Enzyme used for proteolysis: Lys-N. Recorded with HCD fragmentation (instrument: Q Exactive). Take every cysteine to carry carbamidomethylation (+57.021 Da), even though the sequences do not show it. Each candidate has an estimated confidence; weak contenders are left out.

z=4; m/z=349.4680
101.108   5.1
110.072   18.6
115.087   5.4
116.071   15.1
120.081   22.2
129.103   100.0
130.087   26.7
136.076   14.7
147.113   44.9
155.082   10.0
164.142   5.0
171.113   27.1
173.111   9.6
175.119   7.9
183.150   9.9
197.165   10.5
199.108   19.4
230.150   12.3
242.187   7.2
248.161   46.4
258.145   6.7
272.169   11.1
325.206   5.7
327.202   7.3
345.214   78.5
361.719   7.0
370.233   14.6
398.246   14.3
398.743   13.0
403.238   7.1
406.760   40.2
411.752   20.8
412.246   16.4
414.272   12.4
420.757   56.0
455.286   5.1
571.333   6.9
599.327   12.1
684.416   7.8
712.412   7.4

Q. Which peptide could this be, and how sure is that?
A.
- KLINRNTPIPTK (very strong, 99%)

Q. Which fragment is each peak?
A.
101.108,a1
116.071,y2-NH3 2+
129.103,y1-H2O
130.087,y1-NH3
147.113,y1
171.113,internal-TP-CO
173.111,y3 2+
199.108,internal-TP
230.150,y2-H2O
242.187,b2
248.161,y2
327.202,y3-H2O
345.214,y3
361.719,b6-NH3 2+
370.233,b6 2+
411.752,b7-H2O 2+
412.246,b7-NH3 2+
420.757,b7 2+

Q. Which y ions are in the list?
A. y1, y2 and y3.

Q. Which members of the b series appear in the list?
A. b2, b6 and b7.

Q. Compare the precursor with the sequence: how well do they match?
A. Error +1.7 ppm vs. calculated m/z 349.4674.